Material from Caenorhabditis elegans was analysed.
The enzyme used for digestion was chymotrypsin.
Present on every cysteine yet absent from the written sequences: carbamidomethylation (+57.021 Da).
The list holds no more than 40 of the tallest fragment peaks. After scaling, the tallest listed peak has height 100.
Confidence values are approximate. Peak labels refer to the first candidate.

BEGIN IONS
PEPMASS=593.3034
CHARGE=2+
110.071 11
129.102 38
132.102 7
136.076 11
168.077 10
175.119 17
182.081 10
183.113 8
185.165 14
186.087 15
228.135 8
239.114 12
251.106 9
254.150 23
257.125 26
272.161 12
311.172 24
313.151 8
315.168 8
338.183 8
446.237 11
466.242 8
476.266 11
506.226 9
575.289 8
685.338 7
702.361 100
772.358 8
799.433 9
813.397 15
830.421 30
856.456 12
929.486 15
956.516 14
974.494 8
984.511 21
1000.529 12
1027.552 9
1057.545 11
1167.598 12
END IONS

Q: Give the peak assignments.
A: 175.12 y1; 476.27 y4; 702.36 y6; 830.42 y7; 929.49 y8; 1000.53 y9; 1057.55 y10; 186.09 b2; 257.13 b3; 685.34 y6-NH3; 813.40 y7-NH3; 168.08 b2-H2O; 239.11 b3-H2O; 338.18 b4-H2O; 466.24 b5-H2O; 228.14 int(VQ)

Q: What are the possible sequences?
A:
1) QGAVQPEMVAR	99%

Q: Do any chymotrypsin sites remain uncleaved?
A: No.